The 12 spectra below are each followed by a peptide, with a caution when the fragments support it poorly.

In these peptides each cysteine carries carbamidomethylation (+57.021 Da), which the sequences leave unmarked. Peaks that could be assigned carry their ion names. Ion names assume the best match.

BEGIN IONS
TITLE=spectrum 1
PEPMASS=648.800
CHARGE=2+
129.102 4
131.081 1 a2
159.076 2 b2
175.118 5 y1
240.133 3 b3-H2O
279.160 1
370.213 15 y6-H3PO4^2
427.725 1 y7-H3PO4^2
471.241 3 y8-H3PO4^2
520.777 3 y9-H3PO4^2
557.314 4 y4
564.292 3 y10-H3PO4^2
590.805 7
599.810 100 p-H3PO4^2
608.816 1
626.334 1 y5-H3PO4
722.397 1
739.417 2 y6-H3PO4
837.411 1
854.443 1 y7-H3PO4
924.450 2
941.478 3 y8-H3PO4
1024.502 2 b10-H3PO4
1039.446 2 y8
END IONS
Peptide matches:
  ASVSDLS(ph)PRER (prob. 0.99)
Protein match: Thyroid hormone receptor-associated protein 3 (Thrap3, Q569Z6); Protein positions: 237-247

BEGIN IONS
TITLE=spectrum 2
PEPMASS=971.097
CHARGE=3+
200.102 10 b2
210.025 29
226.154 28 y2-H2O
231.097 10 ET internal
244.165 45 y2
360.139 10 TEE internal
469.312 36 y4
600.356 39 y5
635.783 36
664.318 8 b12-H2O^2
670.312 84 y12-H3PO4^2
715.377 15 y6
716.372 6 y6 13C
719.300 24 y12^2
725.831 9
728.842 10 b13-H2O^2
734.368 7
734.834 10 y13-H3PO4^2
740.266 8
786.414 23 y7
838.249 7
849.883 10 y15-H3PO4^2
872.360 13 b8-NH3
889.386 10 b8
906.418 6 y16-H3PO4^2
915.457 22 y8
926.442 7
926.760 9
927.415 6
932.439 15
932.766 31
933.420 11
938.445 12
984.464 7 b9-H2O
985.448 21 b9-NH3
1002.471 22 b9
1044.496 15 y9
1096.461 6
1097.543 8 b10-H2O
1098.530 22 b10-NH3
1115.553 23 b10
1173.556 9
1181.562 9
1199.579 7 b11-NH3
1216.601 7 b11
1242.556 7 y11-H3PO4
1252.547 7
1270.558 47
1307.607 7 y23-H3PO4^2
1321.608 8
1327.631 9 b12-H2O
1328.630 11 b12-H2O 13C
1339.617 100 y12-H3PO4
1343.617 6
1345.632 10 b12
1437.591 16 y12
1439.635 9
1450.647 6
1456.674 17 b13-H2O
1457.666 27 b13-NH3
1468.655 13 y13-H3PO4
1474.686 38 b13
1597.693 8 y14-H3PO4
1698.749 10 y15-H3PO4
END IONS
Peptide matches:
  QADSETKEIITEEPS(ph)EEEADMPKPK (prob. 0.99)
Protein match: Nucleolar RNA helicase 2 (Ddx21, Q9JIK5); Protein positions: 104-128

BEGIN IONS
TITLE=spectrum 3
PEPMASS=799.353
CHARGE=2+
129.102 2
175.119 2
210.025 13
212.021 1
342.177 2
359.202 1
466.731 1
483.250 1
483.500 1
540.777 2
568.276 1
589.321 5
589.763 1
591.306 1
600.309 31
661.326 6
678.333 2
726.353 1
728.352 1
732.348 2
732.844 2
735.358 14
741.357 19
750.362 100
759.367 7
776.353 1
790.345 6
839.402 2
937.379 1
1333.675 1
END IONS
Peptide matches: unassigned

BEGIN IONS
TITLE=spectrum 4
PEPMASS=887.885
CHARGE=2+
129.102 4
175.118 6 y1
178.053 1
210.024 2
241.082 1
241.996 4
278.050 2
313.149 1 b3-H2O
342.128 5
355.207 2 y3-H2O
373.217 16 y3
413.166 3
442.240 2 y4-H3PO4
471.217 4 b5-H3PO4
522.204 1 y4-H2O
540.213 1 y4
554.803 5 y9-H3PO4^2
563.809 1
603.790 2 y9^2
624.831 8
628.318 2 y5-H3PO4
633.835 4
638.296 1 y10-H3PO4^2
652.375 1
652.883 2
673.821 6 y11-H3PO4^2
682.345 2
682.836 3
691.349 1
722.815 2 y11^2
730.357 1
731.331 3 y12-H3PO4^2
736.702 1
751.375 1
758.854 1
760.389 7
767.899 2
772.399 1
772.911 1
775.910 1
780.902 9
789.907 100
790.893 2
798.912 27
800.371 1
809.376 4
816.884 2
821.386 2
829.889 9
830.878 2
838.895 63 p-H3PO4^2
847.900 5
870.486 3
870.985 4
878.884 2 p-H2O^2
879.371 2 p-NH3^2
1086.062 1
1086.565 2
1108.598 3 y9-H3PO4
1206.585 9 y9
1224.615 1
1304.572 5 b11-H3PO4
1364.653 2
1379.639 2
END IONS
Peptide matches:
  SKDAS(ph)PINRWS(ph)PTR (prob. 0.85)
  S(ph)KDASPINRWS(ph)PTR (prob. 0.15)
The peaks do not settle the modification site.
Protein match: Serine/threonine-protein kinase PRP4 homolog (Prp4k, Q61136); Protein positions: 427-440

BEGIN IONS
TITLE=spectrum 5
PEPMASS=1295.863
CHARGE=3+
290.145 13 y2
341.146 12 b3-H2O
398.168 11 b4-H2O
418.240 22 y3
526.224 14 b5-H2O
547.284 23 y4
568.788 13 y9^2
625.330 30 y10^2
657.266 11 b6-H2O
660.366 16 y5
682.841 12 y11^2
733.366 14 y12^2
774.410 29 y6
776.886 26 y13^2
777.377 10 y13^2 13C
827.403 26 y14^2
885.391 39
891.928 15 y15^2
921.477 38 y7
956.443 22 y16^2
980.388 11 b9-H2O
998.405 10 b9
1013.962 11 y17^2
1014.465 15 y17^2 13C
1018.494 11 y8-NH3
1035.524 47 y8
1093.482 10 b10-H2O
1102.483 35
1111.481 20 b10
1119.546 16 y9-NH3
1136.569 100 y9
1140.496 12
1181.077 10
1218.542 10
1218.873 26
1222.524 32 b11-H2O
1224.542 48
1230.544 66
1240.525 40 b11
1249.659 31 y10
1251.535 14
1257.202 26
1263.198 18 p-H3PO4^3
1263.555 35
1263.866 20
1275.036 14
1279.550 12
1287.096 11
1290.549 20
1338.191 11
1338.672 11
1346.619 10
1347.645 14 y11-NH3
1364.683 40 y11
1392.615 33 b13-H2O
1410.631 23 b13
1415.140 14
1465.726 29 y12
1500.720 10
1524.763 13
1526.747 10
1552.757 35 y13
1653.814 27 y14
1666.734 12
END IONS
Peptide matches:
  EQTGQMADHLEGLS(ph)S(ph)DDEETSTDITNFNLEKDR (prob. 0.99)
Protein match: PAX3- and PAX7-binding protein 1 (Paxbp1, P58501); Protein positions: 546-578

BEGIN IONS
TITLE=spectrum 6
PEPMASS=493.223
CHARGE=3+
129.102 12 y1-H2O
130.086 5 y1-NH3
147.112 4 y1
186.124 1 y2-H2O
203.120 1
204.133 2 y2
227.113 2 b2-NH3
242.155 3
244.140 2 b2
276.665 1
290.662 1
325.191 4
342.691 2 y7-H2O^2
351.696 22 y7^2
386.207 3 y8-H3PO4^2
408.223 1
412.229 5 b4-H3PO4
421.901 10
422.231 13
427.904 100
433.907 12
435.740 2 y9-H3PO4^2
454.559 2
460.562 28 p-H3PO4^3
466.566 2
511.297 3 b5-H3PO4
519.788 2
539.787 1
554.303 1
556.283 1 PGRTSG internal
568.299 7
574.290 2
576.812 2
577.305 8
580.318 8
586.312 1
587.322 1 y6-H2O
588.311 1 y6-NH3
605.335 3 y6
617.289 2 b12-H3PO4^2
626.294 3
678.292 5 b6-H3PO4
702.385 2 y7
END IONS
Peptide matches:
  SRVS(ph)VS(ph)PGRTSGK (prob. 0.90)
  S(ph)RVSVS(ph)PGRTSGK (prob. 0.10)
The peaks do not settle the modification site.
Protein match: Serine/arginine repetitive matrix protein 1 (Srrm1, Q52KI8); Protein positions: 424-436

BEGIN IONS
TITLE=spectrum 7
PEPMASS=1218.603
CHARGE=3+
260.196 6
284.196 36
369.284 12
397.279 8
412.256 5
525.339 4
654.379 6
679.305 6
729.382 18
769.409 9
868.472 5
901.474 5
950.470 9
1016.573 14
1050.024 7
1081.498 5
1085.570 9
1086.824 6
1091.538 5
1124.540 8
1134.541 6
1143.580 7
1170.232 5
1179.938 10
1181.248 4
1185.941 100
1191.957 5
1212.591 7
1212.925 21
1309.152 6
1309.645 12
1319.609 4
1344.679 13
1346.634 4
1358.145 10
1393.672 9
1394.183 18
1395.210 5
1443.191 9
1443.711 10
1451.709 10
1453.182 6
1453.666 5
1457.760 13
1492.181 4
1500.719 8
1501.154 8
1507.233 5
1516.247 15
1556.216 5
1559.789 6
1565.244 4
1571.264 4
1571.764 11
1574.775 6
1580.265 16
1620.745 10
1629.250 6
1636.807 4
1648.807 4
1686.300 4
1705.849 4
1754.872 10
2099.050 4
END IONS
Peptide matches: unknown

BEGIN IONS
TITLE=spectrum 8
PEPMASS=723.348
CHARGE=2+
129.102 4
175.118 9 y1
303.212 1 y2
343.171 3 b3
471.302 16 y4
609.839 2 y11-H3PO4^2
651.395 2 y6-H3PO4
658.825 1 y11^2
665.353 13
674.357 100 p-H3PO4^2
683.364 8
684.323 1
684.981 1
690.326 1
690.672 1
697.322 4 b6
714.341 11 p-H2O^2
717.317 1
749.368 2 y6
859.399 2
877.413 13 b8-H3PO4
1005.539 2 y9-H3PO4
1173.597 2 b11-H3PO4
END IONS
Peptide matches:
  EGRPQEPT(ph)PAKR (prob. 0.99)
Protein match: Serine/arginine repetitive matrix protein 2 (Srrm2, Q8BTI8); Protein positions: 2546-2557

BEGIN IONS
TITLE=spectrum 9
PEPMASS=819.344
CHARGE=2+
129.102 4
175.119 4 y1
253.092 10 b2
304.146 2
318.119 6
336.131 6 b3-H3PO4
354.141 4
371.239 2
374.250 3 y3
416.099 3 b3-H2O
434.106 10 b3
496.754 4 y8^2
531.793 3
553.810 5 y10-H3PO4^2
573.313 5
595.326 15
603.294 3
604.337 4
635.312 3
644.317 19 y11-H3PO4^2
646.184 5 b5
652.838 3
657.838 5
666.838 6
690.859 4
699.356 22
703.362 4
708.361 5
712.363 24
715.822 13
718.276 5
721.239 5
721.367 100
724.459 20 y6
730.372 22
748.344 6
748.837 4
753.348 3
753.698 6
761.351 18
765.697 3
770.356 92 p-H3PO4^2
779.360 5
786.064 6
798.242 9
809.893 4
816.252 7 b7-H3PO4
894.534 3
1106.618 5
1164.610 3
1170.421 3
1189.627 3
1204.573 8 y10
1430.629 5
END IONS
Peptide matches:
  HDT(ph)PDTS(ph)PPRKAR (prob. 0.85)
  HDT(ph)PDT(ph)SPPRKAR (prob. 0.10)
The peaks do not settle the modification site.
Protein match: BUD13 homolog (Bud13, Q8R149)

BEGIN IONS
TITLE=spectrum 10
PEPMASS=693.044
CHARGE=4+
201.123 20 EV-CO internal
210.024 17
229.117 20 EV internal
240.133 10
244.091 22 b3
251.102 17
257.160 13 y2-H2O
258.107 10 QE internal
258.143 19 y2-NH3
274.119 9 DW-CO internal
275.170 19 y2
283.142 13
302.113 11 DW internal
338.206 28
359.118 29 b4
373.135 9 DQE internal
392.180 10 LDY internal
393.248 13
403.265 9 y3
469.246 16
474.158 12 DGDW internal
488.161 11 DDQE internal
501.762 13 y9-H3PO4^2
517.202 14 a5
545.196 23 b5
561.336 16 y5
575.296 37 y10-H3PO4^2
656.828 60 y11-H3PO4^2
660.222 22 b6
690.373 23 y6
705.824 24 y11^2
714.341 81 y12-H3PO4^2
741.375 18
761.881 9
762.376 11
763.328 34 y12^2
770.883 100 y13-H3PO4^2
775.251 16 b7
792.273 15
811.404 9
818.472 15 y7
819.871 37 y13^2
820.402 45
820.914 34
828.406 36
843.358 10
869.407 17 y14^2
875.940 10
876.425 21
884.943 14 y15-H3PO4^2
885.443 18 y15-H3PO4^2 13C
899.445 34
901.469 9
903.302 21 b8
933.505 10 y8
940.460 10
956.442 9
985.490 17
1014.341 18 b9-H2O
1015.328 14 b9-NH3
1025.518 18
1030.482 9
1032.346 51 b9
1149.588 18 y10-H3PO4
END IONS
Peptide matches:
  ADGDWDDQEVLDYFS(ph)DKESAKQK (prob. 0.99)
Protein match: Bcl-2-associated transcription factor 1 (Bclaf1, Q8K019); Protein positions: 369-391

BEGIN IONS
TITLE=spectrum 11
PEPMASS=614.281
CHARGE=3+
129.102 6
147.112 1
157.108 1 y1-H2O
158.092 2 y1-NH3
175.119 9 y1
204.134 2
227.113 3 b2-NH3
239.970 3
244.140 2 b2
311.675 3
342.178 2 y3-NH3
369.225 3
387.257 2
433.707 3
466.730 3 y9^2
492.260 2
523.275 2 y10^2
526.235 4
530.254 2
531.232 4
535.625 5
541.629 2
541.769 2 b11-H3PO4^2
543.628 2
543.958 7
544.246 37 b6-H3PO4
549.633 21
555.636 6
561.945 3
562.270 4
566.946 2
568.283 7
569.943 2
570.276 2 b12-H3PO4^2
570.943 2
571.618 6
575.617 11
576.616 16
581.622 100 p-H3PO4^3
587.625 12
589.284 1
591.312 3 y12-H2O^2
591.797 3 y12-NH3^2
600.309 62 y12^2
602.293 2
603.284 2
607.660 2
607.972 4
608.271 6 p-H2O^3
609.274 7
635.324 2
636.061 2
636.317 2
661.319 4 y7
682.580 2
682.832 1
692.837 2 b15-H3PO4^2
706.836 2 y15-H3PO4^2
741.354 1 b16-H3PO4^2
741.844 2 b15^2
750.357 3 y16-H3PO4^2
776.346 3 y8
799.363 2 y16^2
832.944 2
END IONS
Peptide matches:
  SRSGSS(ph)PGLRDGSGTPSR (prob. 0.90)
  SRSGS(ph)SPGLRDGSGTPSR (prob. 0.05)
The peaks do not settle the modification site.
Protein match: Serine/arginine repetitive matrix protein 2 (Srrm2, Q8BTI8); Protein positions: 1395-1412

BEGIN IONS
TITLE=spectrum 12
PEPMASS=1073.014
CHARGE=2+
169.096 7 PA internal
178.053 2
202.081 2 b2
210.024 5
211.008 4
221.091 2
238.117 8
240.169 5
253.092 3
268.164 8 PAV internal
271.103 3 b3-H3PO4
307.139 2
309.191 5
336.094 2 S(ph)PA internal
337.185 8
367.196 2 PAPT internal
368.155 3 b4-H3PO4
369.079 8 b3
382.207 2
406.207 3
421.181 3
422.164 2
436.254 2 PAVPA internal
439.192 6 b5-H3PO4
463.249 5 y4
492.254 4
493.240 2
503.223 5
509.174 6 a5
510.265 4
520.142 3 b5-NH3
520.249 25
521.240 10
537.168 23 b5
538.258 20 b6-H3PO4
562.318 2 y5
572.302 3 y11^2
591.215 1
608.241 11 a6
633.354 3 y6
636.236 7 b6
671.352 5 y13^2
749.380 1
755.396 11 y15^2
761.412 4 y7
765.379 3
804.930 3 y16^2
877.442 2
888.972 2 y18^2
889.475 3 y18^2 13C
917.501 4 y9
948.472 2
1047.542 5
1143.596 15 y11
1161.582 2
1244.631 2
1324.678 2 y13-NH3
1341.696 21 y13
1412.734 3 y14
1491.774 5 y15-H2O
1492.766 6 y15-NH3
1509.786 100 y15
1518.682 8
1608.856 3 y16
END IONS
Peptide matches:
  NSS(ph)PAVPAPTPEGVQAVNTTK (prob. 0.95)
Protein match: Treacle protein (Tcof1, O08784); Protein positions: 851-871

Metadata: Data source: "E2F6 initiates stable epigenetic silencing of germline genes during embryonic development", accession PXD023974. The sample originates from Mus musculus. The peptides were measured on Q Exactive Plus.